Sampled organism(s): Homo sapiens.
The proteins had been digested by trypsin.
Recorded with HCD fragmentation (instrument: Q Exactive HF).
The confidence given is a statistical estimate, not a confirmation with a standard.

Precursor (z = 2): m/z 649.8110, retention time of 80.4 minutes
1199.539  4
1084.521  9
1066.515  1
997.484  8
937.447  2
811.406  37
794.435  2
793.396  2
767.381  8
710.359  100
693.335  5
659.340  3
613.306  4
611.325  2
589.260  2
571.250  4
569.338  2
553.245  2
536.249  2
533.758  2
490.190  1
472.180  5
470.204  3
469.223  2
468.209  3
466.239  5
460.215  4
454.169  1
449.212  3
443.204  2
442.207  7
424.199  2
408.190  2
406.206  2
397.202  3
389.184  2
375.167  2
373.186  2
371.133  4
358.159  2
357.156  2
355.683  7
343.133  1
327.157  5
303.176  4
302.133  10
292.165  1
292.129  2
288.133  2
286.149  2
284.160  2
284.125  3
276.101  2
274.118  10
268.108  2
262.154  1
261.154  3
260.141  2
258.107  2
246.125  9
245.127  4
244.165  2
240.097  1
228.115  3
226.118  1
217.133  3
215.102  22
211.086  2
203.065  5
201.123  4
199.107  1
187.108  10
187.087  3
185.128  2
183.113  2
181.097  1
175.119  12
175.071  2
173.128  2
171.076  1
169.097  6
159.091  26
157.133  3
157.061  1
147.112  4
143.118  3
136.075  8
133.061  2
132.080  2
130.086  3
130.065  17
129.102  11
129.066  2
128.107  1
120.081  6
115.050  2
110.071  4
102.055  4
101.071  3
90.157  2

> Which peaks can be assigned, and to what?
175.119 is y1 +R, 303.176 is y2 +Q, 466.239 is y3 +Y, 613.306 is y4 +F, 710.359 is y5 +P, 355.683 is y5^2+, 811.406 is y6 +T, 406.206 is y6^2+, 997.484 is y7 +W, 1084.521 is y8 +S, 1199.539 is y9 +D, 215.102 is b2 +VD, 302.133 is b3 +S, 589.260 is b5 +WT, 286.149 is y2-NH3, 449.212 is y3-NH3, 693.335 is y5-NH3, 793.396 is y6-H2O, 397.202 is y6-H2O^2+, 1066.515 is y8-H2O, 533.758 is y8-H2O^2+, 284.125 is b3-H2O, 470.204 is b4-H2O, 571.250 is b5-H2O, 187.108 is a2, 175.071 is internal DS-CO, 181.097 is internal TP-H2O, 199.107 is internal TP, 203.065 is internal DS, 217.133 is internal PF-CO, 245.127 is internal PF, 246.125 is internal SW-CO, 260.141 is internal WT-CO, 274.118 is internal SW, 288.133 is internal WT, 292.129 is internal YQ, 357.156 is internal SWT-H2O, 375.167 is internal SWT, 408.190 is internal PFY, 490.190 is internal DSWT, 536.249 is internal PFYQ, 101.071 is imm(Q), 120.081 is imm(F), 136.075 is imm(Y), 159.091 is imm(W)

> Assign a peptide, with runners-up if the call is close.
1. VDSWTPFYQR 0.99

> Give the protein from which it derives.
Contactin-associated protein 1 (CNTNAP1, P78357), residues 108 to 117.

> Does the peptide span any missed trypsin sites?
None.

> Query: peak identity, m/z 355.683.
m/z 355.683 is y5^2+: the last 5 residues (PFYQR), charge 2+.

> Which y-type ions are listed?
y1, y2, y3, y4, y5, y6, y7, y8 and y9.